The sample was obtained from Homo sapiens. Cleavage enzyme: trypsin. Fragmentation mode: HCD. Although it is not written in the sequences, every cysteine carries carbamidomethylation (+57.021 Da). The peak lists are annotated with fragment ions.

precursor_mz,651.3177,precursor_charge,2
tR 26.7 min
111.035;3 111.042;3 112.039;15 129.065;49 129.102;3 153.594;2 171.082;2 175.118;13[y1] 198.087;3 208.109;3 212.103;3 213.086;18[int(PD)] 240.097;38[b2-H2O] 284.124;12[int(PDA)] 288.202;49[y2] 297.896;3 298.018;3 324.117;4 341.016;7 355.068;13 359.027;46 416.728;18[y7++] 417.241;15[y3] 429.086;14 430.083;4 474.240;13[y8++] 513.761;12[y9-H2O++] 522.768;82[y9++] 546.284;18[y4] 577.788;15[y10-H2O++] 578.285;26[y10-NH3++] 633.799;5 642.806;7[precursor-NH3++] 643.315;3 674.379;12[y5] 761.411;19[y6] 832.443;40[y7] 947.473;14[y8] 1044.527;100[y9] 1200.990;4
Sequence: [+42.0106]-SQPDASKEELR
Certainty: 99%
Modified residues: acetylation on the N-terminus
Matched intensity: 73%
Bond coverage: 9 of 10
Neutral mass: 1300.621 Da